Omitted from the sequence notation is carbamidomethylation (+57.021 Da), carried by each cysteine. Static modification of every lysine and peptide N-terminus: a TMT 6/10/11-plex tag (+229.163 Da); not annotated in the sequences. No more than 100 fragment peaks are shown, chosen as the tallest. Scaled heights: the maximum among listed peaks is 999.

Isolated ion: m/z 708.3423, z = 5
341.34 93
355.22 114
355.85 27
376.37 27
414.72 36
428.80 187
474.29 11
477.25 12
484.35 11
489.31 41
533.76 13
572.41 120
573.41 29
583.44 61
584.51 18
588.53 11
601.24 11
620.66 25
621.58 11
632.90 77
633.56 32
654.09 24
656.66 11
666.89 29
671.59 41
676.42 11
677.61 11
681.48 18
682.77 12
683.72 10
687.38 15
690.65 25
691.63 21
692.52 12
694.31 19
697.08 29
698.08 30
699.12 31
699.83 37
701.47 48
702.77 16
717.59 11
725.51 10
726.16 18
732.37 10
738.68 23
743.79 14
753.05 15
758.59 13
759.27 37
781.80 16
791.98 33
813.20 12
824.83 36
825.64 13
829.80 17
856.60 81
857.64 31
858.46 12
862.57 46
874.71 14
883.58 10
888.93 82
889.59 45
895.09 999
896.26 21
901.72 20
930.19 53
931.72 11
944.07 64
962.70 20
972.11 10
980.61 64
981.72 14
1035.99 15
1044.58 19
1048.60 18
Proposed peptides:
#1 LNDHFPLVVWQTGSGTQTNMNVNEVISNR and a calcium ion in place of two protons (+37.947 Da), position not fixed by the fragments - fairly confident, 90%
Protein match: Fumarate hydratase, mitochondrial (Fh, P97807) | Residues: 129-157
Annotation: 355.22 is b4 2+, 376.37 is y3, 428.80 is b5 2+, 489.31 is y4, 572.41 is b3, 573.41 is b3 isotope, 583.44 is b8 2+, 856.60 is b5, 857.64 is b5 isotope, 930.19 is y17 2+, 980.61 is y18 2+

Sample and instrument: Organism: Mus musculus. Peptides were produced with trypsin as the protease. Which instrument and fragmentation? Orbitrap Fusion and CID. Fragment tolerance: 0.5 m/z.